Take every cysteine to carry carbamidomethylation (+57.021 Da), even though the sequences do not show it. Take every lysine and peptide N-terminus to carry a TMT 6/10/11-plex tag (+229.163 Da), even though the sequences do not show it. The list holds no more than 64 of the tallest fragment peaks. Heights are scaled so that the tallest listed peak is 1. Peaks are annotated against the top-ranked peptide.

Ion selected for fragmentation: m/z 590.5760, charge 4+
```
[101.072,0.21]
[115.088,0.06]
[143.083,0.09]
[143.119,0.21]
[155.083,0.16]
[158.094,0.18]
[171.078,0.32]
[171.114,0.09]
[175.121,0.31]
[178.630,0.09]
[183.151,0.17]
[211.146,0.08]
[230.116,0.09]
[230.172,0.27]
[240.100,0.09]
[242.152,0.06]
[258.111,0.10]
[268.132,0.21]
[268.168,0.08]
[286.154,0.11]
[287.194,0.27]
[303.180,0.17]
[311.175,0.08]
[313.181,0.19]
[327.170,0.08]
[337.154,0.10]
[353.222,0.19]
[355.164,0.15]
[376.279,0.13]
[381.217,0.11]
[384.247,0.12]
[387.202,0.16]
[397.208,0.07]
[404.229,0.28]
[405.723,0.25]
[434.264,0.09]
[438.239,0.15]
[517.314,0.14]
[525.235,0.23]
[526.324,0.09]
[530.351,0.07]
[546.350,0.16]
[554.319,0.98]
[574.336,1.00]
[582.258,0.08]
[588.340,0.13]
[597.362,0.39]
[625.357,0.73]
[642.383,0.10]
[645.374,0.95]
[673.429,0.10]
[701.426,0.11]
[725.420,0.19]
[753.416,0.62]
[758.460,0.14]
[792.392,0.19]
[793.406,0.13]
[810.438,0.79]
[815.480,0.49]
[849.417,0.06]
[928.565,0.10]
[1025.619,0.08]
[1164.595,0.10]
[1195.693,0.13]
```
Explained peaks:
175.121  y1
303.180  y3
404.229  y4
517.314  y5
574.336  y6
645.374  y7
758.460  y8
815.480  y9
928.565  y10
1025.619  y11
1195.693  y13
287.194  b1
384.247  b2
554.319  b4
625.357  b5
753.416  b6
810.438  b7
1164.595  b11
158.094  y1-NH3
286.154  y3-NH3
387.202  y4-NH3
793.406  b7-NH3
526.324  a4
597.362  a5
725.420  a6
143.083  int. P[+15.9949]G-CO
143.119  int. LG-CO
155.083  int. GP
171.078  int. P[+15.9949]G
171.114  int. LG
183.151  int. PL-CO
211.146  int. PL
230.116  int. TGA
240.100  int. P[+15.9949]GS-H2O
242.152  int. GIA
258.111  int. P[+15.9949]GS
268.132  int. PP[+15.9949]G
268.168  int. GPL
355.164  int. PP[+15.9949]GS
381.217  int. P[+15.9949]GPL
438.239  int. P[+15.9949]GPLG
525.235  int. PP[+15.9949]GSP[+15.9949]G
101.072  imm. Q
230.172  cleaved tag
Sequence: GPP[+15.9949]GAQGPP[+15.9949]GSP[+15.9949]GPLGIAGLTGAR 65%

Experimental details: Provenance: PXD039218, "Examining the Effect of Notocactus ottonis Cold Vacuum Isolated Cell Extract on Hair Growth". Protease for the digest: trypsin. Spectra were acquired by HCD fragmentation; the instrument was Q Exactive.